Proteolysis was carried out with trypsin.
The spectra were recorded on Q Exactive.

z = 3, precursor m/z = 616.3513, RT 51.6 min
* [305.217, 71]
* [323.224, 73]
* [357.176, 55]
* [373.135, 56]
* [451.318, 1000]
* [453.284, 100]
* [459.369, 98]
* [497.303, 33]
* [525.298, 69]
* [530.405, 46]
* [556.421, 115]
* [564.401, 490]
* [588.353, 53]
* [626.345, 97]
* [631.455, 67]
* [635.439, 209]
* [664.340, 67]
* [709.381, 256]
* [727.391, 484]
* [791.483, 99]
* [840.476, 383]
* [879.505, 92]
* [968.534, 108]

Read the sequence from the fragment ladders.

The 3+ precursor ion, m/z 616.3513, has neutral mass 1846.032 Da.

y series read C-terminus first; origin at water plus a proton (19.018):
y1 451.318: +432.300 = K(+304.21)
y2 564.401: +113.083 = L/I
y3 635.439: +71.038 = A
y5 879.505: +244.066 = a gap (could be D + E, in either order)
End of the y ladder to MH+: 967.53 = a gap, left open

Starting from a proton (1.007), the b series reads from the N-terminus:
b2 525.298: +524.291 = a gap (could be G + Y, after taking off the terminal +304.21, in either order)
b3 626.345: +101.047 = T
b4 727.391: +101.046 = T
b5 840.476: +113.085 = L/I
b6 968.534: +128.058 = Q

Putting the steps together: [524.291 Da]TTLQ[244.066 Da]ALK[+304.2071]. This is not a full sequence. Read L as L or I.

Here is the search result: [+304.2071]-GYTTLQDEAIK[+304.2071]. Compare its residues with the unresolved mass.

Gap 524.291 -> [+304.2071]-GY (524.292)
Gap 244.066 -> DE (244.070)
Total: 1846.033 Da calculated, 1846.032 Da from the precursor.

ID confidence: high
Ions assigned:
- 451.318: y1
- 564.401: y2
- 727.391: b4
- 840.476: b5
- 709.381: b4-H2O
- 635.439: y3
- 968.534: b6
- 626.345: b3
- 879.505: y5
- 525.298: b2
- 373.135: QDE internal
- 357.176: LQD internal
- 497.303: a2